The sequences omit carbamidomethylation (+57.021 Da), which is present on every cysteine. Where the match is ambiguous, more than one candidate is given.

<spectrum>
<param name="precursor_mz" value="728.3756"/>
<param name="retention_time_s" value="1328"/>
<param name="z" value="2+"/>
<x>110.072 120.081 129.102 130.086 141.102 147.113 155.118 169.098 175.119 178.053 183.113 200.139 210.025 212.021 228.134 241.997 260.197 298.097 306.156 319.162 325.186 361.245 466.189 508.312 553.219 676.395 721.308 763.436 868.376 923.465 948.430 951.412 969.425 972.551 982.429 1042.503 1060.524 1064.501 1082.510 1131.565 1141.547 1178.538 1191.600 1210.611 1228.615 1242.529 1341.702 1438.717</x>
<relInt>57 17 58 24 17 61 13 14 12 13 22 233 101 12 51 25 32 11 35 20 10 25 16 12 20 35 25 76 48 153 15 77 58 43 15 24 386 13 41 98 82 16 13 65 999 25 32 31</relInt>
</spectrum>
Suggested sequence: NIPAHCSPAFTLK 0.99
Modified residues: only the fixed ones
Precursor error: +1.8 ppm
Explained intensity: 77%
Bond coverage: 10 of 12
From protein: Ribosomal protein S17, putative (ACA1_292890, L8HL46)
Precursor neutral mass: 1454.737 Da
Residues whose order the peaks leave open: S7-A9
Ions assigned: 110.072 [imm(H)] | 120.081 [imm(F)] | 129.102 [y1-H2O] | 130.086 [y1-NH3] | 141.102 [PA-CO internal] | 147.113 [y1] | 169.098 [PA internal] | 200.139 [a2] | 228.134 [b2] | 260.197 [y2] | 298.097 [HC internal] | 306.156 [PAH internal] | 325.186 [b3] | 361.245 [y3] | 466.189 [PAHC internal] | 508.312 [y4] | 553.219 [PAHCS internal] | 763.436 [y7] | 923.465 [y8] | 948.430 [b9] | 1060.524 [y9] | 1131.565 [y10] | 1178.538 [b11-H2O] | 1210.611 [y11-H2O] | 1228.615 [y11] | 1341.702 [y12]

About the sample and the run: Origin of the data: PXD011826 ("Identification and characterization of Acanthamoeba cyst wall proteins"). Organism of origin: Acanthamoeba castellanii str. Neff. Conditions of this sample: strain: Neff; material: purified mature cyst walls. Protein digestion was performed with trypsin.